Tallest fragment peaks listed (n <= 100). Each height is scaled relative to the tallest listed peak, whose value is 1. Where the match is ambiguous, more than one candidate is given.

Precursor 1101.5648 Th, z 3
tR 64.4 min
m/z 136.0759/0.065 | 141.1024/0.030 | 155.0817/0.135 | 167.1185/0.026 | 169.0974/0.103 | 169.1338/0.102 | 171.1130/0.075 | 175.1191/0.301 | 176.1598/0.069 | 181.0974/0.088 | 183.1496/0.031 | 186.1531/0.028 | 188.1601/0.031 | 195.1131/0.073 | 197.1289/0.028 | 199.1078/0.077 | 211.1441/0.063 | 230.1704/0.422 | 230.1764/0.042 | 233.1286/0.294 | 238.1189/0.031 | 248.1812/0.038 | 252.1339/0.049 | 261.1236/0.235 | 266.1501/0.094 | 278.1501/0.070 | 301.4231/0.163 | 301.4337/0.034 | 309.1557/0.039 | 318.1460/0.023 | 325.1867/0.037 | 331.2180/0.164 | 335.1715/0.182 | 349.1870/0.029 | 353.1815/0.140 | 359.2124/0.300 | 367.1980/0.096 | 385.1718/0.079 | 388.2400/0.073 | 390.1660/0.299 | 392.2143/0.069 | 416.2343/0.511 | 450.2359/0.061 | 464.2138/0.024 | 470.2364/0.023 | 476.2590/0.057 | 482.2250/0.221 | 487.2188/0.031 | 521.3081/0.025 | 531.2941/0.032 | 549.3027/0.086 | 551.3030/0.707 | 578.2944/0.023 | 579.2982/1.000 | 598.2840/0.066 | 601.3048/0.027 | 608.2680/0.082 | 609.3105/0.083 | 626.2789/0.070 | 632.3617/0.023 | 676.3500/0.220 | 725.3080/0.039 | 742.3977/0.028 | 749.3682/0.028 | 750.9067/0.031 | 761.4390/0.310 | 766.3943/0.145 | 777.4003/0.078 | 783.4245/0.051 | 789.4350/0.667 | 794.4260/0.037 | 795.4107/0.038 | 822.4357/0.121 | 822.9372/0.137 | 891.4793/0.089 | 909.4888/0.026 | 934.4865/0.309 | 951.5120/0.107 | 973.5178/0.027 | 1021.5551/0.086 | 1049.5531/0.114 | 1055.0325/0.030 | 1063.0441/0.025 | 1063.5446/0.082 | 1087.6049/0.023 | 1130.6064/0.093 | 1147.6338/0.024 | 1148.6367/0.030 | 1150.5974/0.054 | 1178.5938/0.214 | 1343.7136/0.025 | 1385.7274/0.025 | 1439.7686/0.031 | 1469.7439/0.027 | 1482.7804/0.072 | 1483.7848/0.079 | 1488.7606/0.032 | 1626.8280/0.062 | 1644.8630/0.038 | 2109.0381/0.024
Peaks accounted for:
175.1191	y1
331.2180	y2
388.2400	y3
783.4245	y8
392.2143	y8++
951.5120	y10
476.2590	y10++
1147.6338	y12
822.4357	y18++
1063.0441	y23++
359.2124	b1
416.2343	b2
579.2982	b3
676.3500	b4
789.4350	b5
1049.5531	b7
1178.5938	b8
335.1715	y7-NH3++
766.3943	y8-NH3
934.4865	y10-NH3
1130.6064	y12-NH3
1385.7274	y15-NH3
1482.7804	y16-NH3
1626.8280	y18-NH3
551.3030	a3
761.4390	a5
1021.5551	a7
1150.5974	a8
141.1024	int PA-CO
155.0817	int PG
167.1185	int PP-CO
169.0974	int PA
169.1338	int PV-CO
171.1130	int PT-CO
181.0974	int PT-H2O
183.1496	int PL-CO
195.1131	int PP
197.1289	int PV
199.1078	int PT
211.1441	int PL
233.1286	int YP-CO
252.1339	int PGP
261.1236	int YP
266.1501	int PPA
309.1557	int PGPG
318.1460	int GYP
353.1815	int PGPT
367.1980	int PPAT
385.1718	int PATD
390.1660	int PYE
450.2359	int PGPTP
482.2250	int PPATD
487.2188	int PYEP
549.3027	int PGPTPV
136.0759	imm. Y
230.1704	cleaved tag
822.9372	y18++ iso1
1148.6367	y12 iso1
1483.7848	y16-NH3 iso1
Proposed peptides:
1) [+229.1629]-EGYPLPYEPPATDGSPGPTPVPAPGPGSGRR, 0.90
Mods: a TMT 6/10/11-plex tag on the N-terminus; Chemical formula: C145[13C]4H225N38[15N]O46; Matched intensity: 84%; Backbone bonds with an ion: 14 of 30; Species: Mus musculus; Order taken from the database: P6-Y7, P9-D13, G14-T19, P20-V21, P22-A23, P24-S28

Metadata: Source organism: Mus musculus. Sample details: run type: fraction series; material: hippocampus; time: 12 months of age; extract: RIPA-insoluble fraction (8 M urea, 2% SDS); tmt mix: wild type and N40K transgenic; fraction: 33. Protease: trypsin. Spectra were recorded on Q Exactive HF using HCD fragmentation.